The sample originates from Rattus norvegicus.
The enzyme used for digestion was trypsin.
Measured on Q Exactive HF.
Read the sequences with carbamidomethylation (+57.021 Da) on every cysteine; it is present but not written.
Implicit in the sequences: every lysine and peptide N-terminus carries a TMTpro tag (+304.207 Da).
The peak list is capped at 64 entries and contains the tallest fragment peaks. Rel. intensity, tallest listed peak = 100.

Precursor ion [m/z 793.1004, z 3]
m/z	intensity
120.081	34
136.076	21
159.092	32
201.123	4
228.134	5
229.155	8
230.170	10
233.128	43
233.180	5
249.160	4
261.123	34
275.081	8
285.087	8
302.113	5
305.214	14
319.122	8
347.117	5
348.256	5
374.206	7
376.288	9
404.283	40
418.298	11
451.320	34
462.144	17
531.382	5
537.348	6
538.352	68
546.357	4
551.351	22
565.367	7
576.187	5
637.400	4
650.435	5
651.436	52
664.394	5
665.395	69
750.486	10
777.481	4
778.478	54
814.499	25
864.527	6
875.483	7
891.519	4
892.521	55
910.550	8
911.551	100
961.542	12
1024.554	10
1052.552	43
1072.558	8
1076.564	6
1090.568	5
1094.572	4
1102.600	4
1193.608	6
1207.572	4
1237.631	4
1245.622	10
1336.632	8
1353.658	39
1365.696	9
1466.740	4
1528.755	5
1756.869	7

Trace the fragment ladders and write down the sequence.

The uncharged mass of the precursor at m/z 793.1004 (3+) is 2376.279 Da.

y series | from C-terminus | start H2O + H+ (19.018):
y1 451.320: +432.302 = K(+304.21)
y2 538.352: +87.032 = S
y3 651.436: +113.084 = L/I
y4 814.499: +163.063 = Y
y5 911.551: +97.052 = P
The whole peptide (MH+) lies 1465.74 above the last y ion, matching a gap of unknown composition

b ions read from the N-terminal end; the starting point is a proton (1.007):
b1 404.283: +403.276 = V with the terminal +304.21
b2 551.351: +147.068 = F
b3 665.395: +114.044 = N
b4 778.478: +113.083 = L/I
b5 892.521: +114.043 = N
b6 1052.552: +160.031 = C(+57.02)
b8 1353.658: +301.106 = a gap, perhaps D + W
b9 1466.740: +113.082 = L/I

Combined: VFNLNC[gap 301.106]LPYLSK. These steps give only the mass of each gap. Leu and Ile weigh the same, so both are written L.

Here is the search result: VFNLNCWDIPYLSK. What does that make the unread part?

- WD: calculated 301.106, observed 301.106
Whole peptide: calculated 2376.280 Da, measured 2376.279.

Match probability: 99%
Fragment annotation: y5 911.551, b3 665.395, y2 538.352, b5 892.521, b4 778.478, y3 651.436, int PY-CO 233.128, b6 1052.552, b1 404.283, b8 1353.658, y1 451.320, int PY 261.123, imm F 120.081, imm W 159.092, y4 814.499, b2 551.351, imm Y 136.076, int CWD 462.144, intact tag 305.214, a6 1024.554, a4 750.486, a1 376.288, b8-NH3 1336.632, int NC 275.081, int CW-CO 319.122, int IPY 374.206, a5 864.527, int WD 302.113, int CW 347.117, int NL 228.134, int NCWD 576.187, a3 637.400, b9 1466.740, int LS 201.123